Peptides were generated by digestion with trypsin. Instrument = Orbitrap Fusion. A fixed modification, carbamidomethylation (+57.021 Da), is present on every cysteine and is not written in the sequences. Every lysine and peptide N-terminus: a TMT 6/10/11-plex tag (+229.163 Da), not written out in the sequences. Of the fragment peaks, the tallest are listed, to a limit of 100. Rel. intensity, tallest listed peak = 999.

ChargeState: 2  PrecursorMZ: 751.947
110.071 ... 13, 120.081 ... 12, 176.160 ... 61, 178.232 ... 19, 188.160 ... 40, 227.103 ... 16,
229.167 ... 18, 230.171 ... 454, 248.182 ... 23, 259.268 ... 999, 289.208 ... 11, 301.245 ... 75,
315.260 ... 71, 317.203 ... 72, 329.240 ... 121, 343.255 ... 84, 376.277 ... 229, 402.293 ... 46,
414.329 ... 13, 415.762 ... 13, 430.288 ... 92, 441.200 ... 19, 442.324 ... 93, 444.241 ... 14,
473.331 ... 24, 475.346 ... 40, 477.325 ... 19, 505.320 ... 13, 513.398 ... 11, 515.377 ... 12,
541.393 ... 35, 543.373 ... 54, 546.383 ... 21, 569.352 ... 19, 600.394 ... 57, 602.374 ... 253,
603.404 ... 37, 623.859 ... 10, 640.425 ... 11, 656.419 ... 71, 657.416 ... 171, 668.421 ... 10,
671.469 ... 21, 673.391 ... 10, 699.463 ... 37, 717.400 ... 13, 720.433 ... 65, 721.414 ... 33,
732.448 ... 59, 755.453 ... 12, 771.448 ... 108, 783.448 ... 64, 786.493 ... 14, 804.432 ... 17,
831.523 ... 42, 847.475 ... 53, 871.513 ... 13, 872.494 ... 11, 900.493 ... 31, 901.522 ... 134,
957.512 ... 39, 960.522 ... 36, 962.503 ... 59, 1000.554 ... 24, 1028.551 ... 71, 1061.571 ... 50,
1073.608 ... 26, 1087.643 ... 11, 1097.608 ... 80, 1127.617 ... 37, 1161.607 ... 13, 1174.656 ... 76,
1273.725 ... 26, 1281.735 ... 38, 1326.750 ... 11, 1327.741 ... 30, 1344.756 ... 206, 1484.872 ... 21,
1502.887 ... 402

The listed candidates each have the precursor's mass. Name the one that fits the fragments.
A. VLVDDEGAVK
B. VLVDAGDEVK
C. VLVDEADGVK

Candidate A.

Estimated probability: 99%
Annotation: 230.17 intact tag; 301.25 a1+; 329.24 b1+; 376.28 y1+; 414.33 a2+; 442.32 b2+; 475.35 y2+; 513.40 a3+; 541.39 b3+; 546.38 y3+; 603.40 y4+; 656.42 b4+; 732.45 y5+; 771.45 b5+; 847.48 y6+; 872.49 a6+; 900.49 b6+; 957.51 b7+; 962.50 y7+; 1000.55 a8+; 1028.55 b8+; 1061.57 y8+; 1127.62 b9+; 1174.66 y9+; 1502.89 prec+